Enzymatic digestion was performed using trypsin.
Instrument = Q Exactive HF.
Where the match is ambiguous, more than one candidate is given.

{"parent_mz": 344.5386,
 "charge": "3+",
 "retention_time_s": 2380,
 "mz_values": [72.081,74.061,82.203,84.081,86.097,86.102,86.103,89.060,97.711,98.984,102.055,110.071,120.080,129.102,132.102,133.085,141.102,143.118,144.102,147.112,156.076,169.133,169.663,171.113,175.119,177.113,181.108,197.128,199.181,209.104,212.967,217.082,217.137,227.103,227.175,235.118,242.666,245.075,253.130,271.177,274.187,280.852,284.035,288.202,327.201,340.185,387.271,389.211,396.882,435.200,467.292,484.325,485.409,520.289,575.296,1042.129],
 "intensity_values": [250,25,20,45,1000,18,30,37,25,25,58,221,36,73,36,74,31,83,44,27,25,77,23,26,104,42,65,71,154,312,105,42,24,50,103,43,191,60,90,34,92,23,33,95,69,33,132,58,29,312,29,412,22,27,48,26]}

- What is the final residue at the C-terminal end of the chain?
  Arginine (R).

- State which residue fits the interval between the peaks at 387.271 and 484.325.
  The step is 97.054; proline (P) has residue mass 97.053 and matches it.

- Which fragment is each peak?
  175.119 -> y1 | 288.202 -> y2 | 387.271 -> y3 | 484.325 -> y4 | 242.666 -> y4^2+ | 209.104 -> b2 | 435.200 -> b4 | 271.177 -> y2-NH3 | 181.108 -> a2 | 169.133 -> PV-CO internal | 197.128 -> PV internal | 227.103 -> PE internal | 340.185 -> PEL internal | 72.081 -> imm(V) | 86.097 -> imm(L/I) | 102.055 -> imm(E) | 110.071 -> imm(H)

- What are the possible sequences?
  HAPELPVIR (high, 99%)

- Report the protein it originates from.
  Lipid droplet-associated hydrolase (LDAH, A0AAA9SI10), residues 190 to 198.

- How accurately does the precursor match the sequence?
  The theoretical m/z is 344.5381, which gives an error of +1.6 ppm.